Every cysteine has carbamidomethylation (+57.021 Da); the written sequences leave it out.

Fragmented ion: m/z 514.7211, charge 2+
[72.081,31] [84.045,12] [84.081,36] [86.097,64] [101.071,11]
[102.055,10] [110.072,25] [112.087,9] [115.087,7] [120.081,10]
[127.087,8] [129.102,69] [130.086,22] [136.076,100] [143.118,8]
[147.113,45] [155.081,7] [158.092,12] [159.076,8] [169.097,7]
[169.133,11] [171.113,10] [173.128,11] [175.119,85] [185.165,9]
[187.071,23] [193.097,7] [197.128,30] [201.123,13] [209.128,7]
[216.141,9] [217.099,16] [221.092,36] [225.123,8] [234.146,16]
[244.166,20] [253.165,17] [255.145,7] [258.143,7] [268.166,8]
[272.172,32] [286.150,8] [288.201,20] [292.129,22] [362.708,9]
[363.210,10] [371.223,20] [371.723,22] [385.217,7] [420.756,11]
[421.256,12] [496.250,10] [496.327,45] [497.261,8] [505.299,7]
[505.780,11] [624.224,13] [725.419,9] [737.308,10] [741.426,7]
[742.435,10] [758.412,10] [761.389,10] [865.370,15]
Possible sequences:
- YGALCDDSK (99%)
PTMs: only the fixed ones
Formula: C42H65N11O17S
Monoisotopic mass: 1027.4281 Da
Mass error: -0.4 ppm
Explained intensity: 38%
Bonds covered: 6 of 8
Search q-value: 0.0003
Source protein: Inositol hexakisphosphate and diphosphoinositol-pentakisphosphate kinase 2 (Ppip5k2, Q6ZQB6)
Organism: Mus musculus
Precursor neutral mass: 1027.428 Da
Annotation: immonium K-NH3 (84.08) | immonium L/I (86.10) | y1-H2O (129.10) | y1-NH3 (130.09) | immonium Y (136.08) | y1 (147.11) | a2 (193.10) | b2 (221.09) | y2 (234.15) | b3 (292.13) | y5 (624.22) | y6 (737.31) | y8 (865.37)

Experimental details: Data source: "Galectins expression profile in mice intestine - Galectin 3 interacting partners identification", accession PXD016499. Organism: Mus musculus. The sample: strain: C57BL/6; material: jejunum enterocytes. Proteins were cut into peptides with trypsin. Fragmentation was carried out by HCD.